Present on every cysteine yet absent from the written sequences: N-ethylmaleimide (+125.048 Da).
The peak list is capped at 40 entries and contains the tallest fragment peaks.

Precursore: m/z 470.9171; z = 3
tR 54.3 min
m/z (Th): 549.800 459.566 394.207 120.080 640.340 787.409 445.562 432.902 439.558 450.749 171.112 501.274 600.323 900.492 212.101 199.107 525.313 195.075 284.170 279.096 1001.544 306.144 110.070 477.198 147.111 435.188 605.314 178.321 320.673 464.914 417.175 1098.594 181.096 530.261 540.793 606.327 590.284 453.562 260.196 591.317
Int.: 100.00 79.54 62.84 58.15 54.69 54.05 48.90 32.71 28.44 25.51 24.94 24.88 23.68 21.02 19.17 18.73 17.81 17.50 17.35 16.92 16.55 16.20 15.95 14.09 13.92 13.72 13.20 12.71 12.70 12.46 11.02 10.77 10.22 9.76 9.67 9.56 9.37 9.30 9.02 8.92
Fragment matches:
- 110.070: immonium H
- 120.080: immonium F
- 147.111: y1
- 171.112: internal-PT-CO
- 181.096: internal-PT-H2O
- 195.075: b2-NH3
- 199.107: internal-PT
- 212.101: b2
- 284.170: y2
- 320.673: y5++
- 394.207: y6++
- 432.902: y11+++
- 450.749: y7++
- 464.914: precursor-H2O+++
- 501.274: y8++
- 525.313: y4
- 540.793: y9-H2O++
- 549.800: y9++
- 591.317: y10-H2O++
- 600.323: y10++
- 606.327: b6-H2O
- 640.340: y5
- 787.409: y6
- 900.492: y7
- 1001.544: y8
- 1098.594: y9
Best match: NPTPTLFDQLHK
P(correct): 0.99
PTMs: none
Theoretical neutral mass: 1409.7303 Da
Mass error: -0.6 ppm
Intensity explained: 70%
Measured neutral mass: 1409.729 Da
Order taken from the database: Q9-L10

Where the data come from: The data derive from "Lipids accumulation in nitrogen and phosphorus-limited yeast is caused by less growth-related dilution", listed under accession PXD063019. The study covers Yarrowia lipolytica and Rhodotorula toruloides. Conditions of this sample: strain: IFO0880; material: cells; method: label-free data-dependent acquisition, Orbitrap Fusion Lumos. Protease: trypsin. Precursor fragmentation: HCD.